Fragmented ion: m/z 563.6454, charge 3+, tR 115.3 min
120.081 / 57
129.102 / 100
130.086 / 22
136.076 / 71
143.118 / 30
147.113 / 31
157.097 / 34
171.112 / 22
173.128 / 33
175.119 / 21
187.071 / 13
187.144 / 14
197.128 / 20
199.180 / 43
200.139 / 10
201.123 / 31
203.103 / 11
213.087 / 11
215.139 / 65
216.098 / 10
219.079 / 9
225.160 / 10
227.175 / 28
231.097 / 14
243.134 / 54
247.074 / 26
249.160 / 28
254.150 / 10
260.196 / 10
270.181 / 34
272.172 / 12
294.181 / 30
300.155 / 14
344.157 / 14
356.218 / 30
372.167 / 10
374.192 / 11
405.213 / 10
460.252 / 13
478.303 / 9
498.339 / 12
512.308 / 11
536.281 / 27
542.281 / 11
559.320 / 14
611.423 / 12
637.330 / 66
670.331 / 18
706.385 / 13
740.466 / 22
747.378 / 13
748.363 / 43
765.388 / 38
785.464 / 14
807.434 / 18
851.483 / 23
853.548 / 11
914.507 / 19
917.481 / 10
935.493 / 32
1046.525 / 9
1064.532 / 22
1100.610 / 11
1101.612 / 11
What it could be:
* GVILEIEGLQTNQFK, very strong
Error: -0.1 ppm
Share of listed intensity explained: 61%
Backbone bonds with an ion: 10 of 14
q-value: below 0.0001
From protein: IQ motif containing GTPase activating protein 2 (iqgap2, A0A8C4IQQ0)
Location: 1579-1593
Order not shown by the fragments: G1-V2, L4-E5, G8-L9, N12-Q13
Matched peaks: imm F = 120.081, a2 = 129.102, y1-NH3 = 130.086, int(GL-CO) = 143.118, y1 = 147.113, b2 = 157.097, int(GL) = 171.112, int(EG) = 187.071, int(IL-CO) = 199.180, int(LE-CO) = 215.139, int(TN) = 216.098, int(IL) = 227.175, int(LE) = 243.134, b3 = 270.181, y2 = 294.181, int(IEG) = 300.155, int(QTN) = 344.157, int(ILE) = 356.218, y6-H2O^2 = 374.192, y3-NH3 = 405.213, b5 = 512.308, y4 = 536.281, y5 = 637.330, y6-H2O = 747.378, y6-NH3 = 748.363, y6 = 765.388, y8-H2O = 917.481, y8 = 935.493, y9-H2O = 1046.525, y9 = 1064.532

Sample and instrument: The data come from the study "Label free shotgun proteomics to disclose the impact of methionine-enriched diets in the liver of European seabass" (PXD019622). Organism(s): Dicentrarchus labrax. Recorded for this sample: material: liver; time: 85 days of feeding. Protease for the digest: trypsin. Source instrument: Q Exactive.